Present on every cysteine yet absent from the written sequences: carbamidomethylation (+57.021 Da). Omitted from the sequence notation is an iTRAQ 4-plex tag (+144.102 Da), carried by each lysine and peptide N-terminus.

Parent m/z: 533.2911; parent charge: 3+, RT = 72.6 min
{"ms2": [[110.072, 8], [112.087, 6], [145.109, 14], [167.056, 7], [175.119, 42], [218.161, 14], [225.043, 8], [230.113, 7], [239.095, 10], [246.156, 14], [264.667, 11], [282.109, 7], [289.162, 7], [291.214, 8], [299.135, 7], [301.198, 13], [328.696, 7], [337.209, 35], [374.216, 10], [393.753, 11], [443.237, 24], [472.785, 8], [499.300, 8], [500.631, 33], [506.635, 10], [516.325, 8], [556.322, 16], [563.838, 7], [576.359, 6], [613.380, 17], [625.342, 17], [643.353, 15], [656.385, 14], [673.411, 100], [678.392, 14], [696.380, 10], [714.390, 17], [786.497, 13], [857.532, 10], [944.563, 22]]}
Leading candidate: TQS[+79.9663]LSALPKER
Reliability: very high
Modifications: phosphorylation on S3 | Theoretical neutral mass: 1596.8480 Da | Mass error: +2.2 ppm | Explained intensity: 72% | Cleavages seen: 8 of 10 | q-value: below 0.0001 | Protein match: Protein capicua homolog (Cic, Q924A2) | Residues: 1078-1088 | Protein's organism: Mus musculus | Residues whose order the peaks leave open: S3-L4, K9-E10
Peak identities: 112.087 (R-NH3 immonium) | 145.109 (whole tag) | 175.119 (y1) | 218.161 (a1) | 246.156 (b1) | 328.696 (y4-NH3++) | 337.209 (y4++) | 374.216 (b2) | 393.753 (y5++) | 443.237 (b3-H3PO4) | 472.785 (y7++) | 499.300 (PKE internal) | 500.631 (prec-H3PO4+++) | 556.322 (b4-H3PO4) | 563.838 (y9-H3PO4++) | 576.359 (y3) | 643.353 (b5-H3PO4) | 656.385 (y4-NH3) | 673.411 (y4) | 714.390 (b6-H3PO4) | 786.497 (y5) | 857.532 (y6) | 944.563 (y7)

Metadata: The specimen is from Mus musculus. Recorded for this sample: material: primary astrocytes; extract: singly phosphorylated peptides; fraction: 2. The enzyme used for digestion was trypsin. What were the spectra measured on? Q Exactive.